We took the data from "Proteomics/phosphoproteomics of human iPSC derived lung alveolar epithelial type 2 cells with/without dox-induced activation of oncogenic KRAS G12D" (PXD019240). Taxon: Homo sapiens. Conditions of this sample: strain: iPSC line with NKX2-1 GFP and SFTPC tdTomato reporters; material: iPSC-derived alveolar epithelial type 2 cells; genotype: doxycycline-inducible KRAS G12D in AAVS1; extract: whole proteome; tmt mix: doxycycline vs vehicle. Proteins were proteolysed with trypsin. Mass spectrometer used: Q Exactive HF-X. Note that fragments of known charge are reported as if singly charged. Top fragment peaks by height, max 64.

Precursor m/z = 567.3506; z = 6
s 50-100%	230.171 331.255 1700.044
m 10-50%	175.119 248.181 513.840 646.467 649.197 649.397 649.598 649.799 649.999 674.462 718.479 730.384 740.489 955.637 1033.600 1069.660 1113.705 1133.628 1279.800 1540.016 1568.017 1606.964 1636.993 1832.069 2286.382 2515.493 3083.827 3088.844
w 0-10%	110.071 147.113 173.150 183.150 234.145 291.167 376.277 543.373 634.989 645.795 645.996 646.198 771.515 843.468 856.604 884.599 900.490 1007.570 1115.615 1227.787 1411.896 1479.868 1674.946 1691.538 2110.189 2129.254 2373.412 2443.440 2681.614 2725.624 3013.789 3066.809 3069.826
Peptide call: [+229.1629]-SK[+229.1629]PLAASPK[+229.1629]PAGLK[+229.1629]ESSDK[+229.1629]VSR
Est. probability: 99%
Alternatives: none found
Modified residues: a TMT 6/10/11-plex tag on the N-terminus, a TMT 6/10/11-plex tag on K2, a TMT 6/10/11-plex tag on K9, a TMT 6/10/11-plex tag on K14 and a TMT 6/10/11-plex tag on K19; Precursor error: -1.0 ppm; Intensity explained: 42%; Backbone bonds with an ion: 11 of 21; From protein: Microtubule-associated protein 1B (MAP1B, P46821); Species: Homo sapiens; Residues whose order the peaks leave open: S1-K2, P8-K9, P10-G12, L13-E15, S16-D18, K19-S21
Ions assigned: 175.119 [y1], 230.171 [cleaved tag], 513.840 [b6²⁺], 646.467 [a2], 674.462 [b2], 718.479 [y4], 771.515 [b3], 856.604 [a4], 884.599 [b4], 955.637 [b5], 1007.570 [y7], 1113.705 [b7], 1540.016 [a9], 1568.017 [b9], 1606.964 [y10], 1700.044 [parent²⁺], 1832.069 [y13], 2286.382 [y15], 2373.412 [y16], 2515.493 [y18], 2681.614 [b18], 2725.624 [y20]